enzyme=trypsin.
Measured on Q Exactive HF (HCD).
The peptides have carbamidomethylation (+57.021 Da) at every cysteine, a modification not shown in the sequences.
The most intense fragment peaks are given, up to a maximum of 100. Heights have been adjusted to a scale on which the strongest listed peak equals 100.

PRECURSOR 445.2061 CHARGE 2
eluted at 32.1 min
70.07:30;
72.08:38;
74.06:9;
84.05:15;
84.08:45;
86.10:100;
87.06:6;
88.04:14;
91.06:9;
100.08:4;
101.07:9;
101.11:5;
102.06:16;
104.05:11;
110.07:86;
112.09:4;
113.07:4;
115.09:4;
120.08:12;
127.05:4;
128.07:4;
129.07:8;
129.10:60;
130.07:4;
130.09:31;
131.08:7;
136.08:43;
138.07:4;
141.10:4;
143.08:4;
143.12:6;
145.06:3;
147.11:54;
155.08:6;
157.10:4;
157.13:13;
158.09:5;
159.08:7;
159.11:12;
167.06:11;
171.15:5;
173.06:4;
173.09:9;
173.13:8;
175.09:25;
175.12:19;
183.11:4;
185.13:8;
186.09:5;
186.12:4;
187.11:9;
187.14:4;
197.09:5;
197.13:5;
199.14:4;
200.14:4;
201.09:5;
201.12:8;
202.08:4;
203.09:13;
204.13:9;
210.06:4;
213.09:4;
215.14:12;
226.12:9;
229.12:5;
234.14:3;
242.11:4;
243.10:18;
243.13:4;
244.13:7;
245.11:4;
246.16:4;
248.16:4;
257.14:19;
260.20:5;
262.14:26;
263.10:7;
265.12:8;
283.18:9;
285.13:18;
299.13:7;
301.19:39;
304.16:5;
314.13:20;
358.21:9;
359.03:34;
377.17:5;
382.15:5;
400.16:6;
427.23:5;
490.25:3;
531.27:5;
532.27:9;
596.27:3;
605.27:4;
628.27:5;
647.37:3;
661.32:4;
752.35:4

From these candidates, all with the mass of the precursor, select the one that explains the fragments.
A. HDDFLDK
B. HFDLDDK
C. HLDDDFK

HFDLDDK, labeled B. How many b and y ions does each candidate match? 4 for A, 9 for B and 2 for C.

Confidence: confident, 99%
Fragment annotation:
84.08 K-NH3 immonium
86.10 L/I immonium
88.04 D immonium
101.11 K immonium
110.07 H immonium
120.08 F immonium
129.10 y1-H2O
130.09 y1-NH3
147.11 y1
244.13 y2-H2O
245.11 y2-NH3
257.14 a2
262.14 y2
285.13 b2
377.17 y3
382.15 b3-H2O
400.16 b3
490.25 y4
605.27 y5
628.27 b5
752.35 y6